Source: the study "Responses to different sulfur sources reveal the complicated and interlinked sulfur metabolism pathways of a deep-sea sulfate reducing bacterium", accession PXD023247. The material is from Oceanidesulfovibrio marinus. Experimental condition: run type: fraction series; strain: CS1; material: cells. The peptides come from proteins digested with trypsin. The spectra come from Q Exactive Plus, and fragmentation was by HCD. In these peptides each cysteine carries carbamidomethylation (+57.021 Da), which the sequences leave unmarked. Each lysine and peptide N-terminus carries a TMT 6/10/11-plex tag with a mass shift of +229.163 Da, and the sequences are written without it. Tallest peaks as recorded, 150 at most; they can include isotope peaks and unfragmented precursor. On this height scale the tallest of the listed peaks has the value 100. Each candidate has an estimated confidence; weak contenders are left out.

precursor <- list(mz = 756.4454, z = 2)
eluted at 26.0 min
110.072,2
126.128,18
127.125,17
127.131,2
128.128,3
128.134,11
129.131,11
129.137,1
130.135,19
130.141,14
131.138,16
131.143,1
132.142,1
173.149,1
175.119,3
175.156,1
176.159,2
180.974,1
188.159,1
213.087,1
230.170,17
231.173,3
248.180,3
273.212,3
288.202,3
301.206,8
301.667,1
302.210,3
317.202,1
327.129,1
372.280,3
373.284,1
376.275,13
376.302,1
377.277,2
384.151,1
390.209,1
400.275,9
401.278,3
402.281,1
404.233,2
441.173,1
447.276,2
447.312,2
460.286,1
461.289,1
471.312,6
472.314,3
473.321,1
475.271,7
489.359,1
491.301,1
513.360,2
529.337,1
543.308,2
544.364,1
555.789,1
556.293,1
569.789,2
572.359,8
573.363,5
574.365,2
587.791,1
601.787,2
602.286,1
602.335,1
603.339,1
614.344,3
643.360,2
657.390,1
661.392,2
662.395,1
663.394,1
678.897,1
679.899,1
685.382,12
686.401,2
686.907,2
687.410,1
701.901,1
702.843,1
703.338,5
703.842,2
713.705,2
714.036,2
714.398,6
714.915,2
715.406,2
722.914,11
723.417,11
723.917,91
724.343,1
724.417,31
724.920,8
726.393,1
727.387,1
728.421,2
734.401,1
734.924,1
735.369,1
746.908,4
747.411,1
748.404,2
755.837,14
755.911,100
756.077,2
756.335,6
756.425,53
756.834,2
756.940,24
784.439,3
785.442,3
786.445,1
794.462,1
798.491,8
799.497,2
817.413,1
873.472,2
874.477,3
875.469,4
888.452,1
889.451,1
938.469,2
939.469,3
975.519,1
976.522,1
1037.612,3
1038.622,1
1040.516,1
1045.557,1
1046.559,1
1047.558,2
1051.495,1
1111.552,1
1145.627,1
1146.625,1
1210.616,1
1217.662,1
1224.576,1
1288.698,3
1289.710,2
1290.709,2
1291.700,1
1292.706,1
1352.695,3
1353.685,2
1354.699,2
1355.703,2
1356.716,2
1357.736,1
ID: SSAPAAPPIDK
Assignment confidence: 0.90
Other candidates: none in contention
Calculated monoisotopic mass: 1510.8761 Da | Share of listed intensity explained: 25% | Bonds covered: 7 of 10 | Order not shown by the fragments: P4-A5, P7-I9
Identified fragments:
130.14: reporter
126.13: reporter
127.13: reporter
230.17: whole tag
131.14: reporter
130.14: reporter
376.28: y1
128.13: reporter
129.13: reporter
798.49: y5
475.27: b3
714.40: b6
1037.61: y8
128.13: reporter
231.17: whole tag 13C
643.36: b5
377.28: y1 13C
127.13: reporter
404.23: b2
447.28: a3
715.41: b6 13C
799.50: y5 13C
686.40: a6
317.20: b1
129.14: reporter
491.30: y2
687.41: a6 13C
1038.62: y8 13C
132.14: reporter 13C
131.14: reporter